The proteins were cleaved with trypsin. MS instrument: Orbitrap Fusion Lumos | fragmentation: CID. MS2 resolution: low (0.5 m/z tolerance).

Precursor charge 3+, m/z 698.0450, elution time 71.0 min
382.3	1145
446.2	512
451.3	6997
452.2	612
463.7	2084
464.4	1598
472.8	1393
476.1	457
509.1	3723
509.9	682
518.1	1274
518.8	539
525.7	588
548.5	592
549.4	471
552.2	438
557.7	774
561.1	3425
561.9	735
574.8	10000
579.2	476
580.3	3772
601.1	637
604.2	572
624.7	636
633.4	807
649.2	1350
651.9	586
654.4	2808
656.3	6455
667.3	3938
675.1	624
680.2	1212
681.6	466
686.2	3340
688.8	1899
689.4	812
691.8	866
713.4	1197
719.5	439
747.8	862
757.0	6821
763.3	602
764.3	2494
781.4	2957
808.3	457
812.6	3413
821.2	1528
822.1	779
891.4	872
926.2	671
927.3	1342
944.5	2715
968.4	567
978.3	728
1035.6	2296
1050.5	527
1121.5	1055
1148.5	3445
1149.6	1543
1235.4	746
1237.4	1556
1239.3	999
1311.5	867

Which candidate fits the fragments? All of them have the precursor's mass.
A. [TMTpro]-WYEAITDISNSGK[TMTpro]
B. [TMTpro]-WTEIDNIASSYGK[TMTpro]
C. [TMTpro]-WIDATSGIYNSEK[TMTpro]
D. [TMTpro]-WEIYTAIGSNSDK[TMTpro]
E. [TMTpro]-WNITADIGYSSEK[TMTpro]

C: [TMTpro]-WIDATSGIYNSEK[TMTpro]. Tally of matched b and y ions: 3 for A, 2 for B, 16 for C, 3 for D and 3 for E.

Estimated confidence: 99%
Fragment matches:
451.3	y1
452.2	y1 M+1
472.8	y5 2+
518.1	b7 2+
557.7	y7 2+
574.8	b8 2+
580.3	y2
604.2	b2
651.9	y9 2+
656.3	b9 2+
667.3	y3
713.4	b10 2+
719.5	b3
747.8	b11-H2O 2+
757.0	b11 2+
763.3	y4-H2O
764.3	y4-NH3
781.4	y4
812.6	b12-H2O 2+
821.2	b12 2+
891.4	b5
944.5	y5
1035.6	b7
1148.5	b8
1149.6	b8 M+1
1311.5	b9